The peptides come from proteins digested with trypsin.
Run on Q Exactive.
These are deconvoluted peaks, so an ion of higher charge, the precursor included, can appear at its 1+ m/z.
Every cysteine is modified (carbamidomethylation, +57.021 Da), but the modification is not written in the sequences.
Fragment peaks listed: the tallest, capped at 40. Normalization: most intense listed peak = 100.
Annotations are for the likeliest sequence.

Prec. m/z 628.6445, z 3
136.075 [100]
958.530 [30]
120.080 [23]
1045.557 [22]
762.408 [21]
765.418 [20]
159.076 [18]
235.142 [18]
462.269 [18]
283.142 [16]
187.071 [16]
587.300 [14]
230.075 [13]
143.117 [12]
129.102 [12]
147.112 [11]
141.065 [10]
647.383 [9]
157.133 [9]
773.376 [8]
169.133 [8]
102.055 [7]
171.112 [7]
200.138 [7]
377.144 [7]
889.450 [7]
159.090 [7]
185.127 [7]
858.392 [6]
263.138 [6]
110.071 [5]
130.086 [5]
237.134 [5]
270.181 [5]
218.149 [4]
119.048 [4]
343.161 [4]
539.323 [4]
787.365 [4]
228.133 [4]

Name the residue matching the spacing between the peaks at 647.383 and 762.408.
Subtraction gives 115.025, which matches the residue mass of asparagine (N) with deamidation (115.027).

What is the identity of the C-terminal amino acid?
Lysine (K)

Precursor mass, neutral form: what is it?
M = (m/z − 1.00728) × 3 = 1882.912 Da.

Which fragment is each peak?
y1 (147.11) | y2 (218.15) | y4 (462.27) | y6 (647.38) | y7 (762.41) | y9 (958.53) | y10 (1045.56) | b2 (187.07) | y1-H2O (129.10) | y1-NH3 (130.09) | y2-H2O (200.14) | a2 (159.08) | int(NI) (228.13) | int(DN) (230.08) | int(DNI) (343.16) | int(FDN) (377.14) | immonium E (102.06) | immonium F (120.08) | immonium Y (136.08)

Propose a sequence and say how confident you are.
GEYFDNISPVN(+0.98)GKPFAK (very high)

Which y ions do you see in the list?
y1, y2, y4, y6, y7, y9 and y10.

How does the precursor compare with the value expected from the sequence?
+0.8 ppm, based on a calculated m/z of 628.6440.